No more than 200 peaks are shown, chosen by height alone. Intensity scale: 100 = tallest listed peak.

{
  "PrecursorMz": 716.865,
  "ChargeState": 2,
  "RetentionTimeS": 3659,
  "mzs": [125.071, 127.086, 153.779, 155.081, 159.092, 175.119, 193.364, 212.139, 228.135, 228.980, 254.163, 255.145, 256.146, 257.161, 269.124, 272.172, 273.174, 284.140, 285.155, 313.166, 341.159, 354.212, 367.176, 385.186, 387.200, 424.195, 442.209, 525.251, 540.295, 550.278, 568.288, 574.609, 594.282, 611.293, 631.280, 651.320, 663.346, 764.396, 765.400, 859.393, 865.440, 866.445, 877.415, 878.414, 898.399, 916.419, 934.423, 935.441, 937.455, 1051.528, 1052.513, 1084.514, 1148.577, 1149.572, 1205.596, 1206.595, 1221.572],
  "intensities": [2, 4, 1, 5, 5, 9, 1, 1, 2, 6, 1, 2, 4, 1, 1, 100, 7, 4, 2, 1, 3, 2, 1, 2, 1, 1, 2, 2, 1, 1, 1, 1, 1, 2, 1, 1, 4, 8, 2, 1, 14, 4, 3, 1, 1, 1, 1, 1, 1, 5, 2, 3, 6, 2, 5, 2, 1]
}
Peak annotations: int(GP-CO) = 127.086 | int(GP) = 155.081 | W immonium = 159.092 | y_1 = 175.119 | b_3 = 228.135 | y_2-H2O = 254.163 | y_2-NH3 = 255.145 | int(PW-CO) = 256.146 | a_4 = 257.161 | y_2 = 272.172 | y_2 M+1 = 273.174 | int(PW) = 284.140 | b_4 = 285.155 | int(GPW) = 341.159 | int(PWT-H2O) = 367.176 | int(PWT) = 385.186 | y_3 = 387.200 | int(GPWT) = 442.209 | a_6 = 540.295 | b_6-H2O = 550.278 | b_6 = 568.288 | b_7-H2O = 651.320 | y_5 = 663.346 | y_6 = 764.396 | y_6 M+1 = 765.400 | y_7 = 865.440 | y_7 M+1 = 866.445 | y_8 = 1051.528 | y_9 = 1148.577 | y_9 M+1 = 1149.572 | y_10 = 1205.596 | y_10 M+1 = 1206.595
Suggested sequence: GGIGPWTTYIDPR [almost certain, 99%]
Mods: none
Monoisotopic mass: 1431.7147 Da
Backbone bonds with an ion: 9 of 12
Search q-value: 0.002
Stretches of unproven order: G1-I3, Y9-I10

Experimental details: The sample: organism: Metallosphaera javensis; material: whole cells; treatment: none (host monoculture). The digest was prepared with trypsin. Recorded with HCD fragmentation (instrument: Orbitrap Exploris 480).